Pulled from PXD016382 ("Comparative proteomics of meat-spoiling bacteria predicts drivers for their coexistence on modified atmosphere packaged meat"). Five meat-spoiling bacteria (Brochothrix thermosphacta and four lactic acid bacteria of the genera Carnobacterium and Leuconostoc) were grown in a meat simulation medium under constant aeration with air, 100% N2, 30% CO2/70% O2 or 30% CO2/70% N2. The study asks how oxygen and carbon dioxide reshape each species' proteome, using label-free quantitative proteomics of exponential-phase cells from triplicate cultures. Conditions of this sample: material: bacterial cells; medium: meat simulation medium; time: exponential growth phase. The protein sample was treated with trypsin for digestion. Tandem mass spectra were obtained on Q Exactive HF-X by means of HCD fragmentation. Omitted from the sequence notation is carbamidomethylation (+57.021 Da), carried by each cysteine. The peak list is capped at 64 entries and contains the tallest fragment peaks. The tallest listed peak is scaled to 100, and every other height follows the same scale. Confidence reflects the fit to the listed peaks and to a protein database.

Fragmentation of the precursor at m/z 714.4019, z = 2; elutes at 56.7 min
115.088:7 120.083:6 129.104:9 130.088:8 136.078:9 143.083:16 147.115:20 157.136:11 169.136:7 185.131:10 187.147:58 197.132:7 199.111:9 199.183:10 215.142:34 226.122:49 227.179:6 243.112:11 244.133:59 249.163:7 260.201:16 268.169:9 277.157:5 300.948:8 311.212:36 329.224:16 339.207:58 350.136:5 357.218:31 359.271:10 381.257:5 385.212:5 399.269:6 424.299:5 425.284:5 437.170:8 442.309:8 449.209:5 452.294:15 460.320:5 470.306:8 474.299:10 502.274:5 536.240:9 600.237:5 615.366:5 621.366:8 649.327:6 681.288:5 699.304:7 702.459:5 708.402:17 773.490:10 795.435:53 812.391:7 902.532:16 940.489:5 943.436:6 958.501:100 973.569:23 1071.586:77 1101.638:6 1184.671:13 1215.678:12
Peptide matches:
1. AATILYSSFDVIK (0.99)
Modified residues: none; Chemical formula: C67H106N14O20; Monoisotopic mass: 1426.7708 Da; Precursor mass error: +12.9 ppm; Matched intensity: 75%; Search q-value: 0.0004; Taxon: Carnobacterium divergens
Identified fragments:
147.115	y1
260.201	y2
359.271	y3
474.299	y4
621.366	y5
708.402	y6
795.435	y7
958.501	y8
1071.586	y9
1184.671	y10
143.083	b2
244.133	b3
357.218	b4
470.306	b5
129.104	y1-18
130.088	y1-17
940.489	y8-18
226.122	b3-18
339.207	b4-18
452.294	b5-18
115.088	a2
329.224	a4
442.309	a5
187.147	internal-TI-28
197.132	internal-TI-18
199.183	internal-IL-28
215.142	internal-TI
227.179	internal-IL
249.163	internal-LY-28
277.157	internal-LY
350.136	internal-SFD
399.269	internal-ATIL
437.170	internal-SSFD
449.209	internal-SFDV
120.083	imm F
136.078	imm Y